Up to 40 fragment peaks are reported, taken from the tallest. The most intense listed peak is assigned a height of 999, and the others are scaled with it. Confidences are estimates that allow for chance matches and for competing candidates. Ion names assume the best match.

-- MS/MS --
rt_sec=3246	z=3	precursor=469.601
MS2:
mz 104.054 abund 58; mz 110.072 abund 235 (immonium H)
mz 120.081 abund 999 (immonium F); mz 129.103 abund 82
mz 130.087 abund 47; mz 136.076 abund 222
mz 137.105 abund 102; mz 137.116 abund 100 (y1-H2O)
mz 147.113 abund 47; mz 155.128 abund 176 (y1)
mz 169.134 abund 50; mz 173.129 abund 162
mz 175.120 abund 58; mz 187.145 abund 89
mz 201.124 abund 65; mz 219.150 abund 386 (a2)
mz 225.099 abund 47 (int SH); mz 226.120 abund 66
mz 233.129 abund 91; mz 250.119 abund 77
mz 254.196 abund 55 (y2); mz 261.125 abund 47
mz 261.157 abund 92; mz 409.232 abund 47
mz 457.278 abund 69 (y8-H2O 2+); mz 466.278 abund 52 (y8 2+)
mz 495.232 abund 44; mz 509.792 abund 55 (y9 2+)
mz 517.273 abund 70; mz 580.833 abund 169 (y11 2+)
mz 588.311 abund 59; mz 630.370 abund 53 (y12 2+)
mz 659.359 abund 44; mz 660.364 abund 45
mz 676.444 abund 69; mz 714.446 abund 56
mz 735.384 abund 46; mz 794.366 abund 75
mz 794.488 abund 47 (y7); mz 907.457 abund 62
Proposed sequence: FVAASHQVAELVK(+8), 0.99
Calculated mass: 1405.7809 Da; Observed mass: 1405.781 Da; Order taken from the database: Q7-L11

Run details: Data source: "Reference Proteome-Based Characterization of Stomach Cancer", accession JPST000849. Sample source (organism): Homo sapiens. Conditions of this sample: strain: SNU-16; material: cells; health: stomach cancer; fraction: fraction 6. The protease used was trypsin. Mass spectrometer: Q Exactive. Fragmentation method: HCD.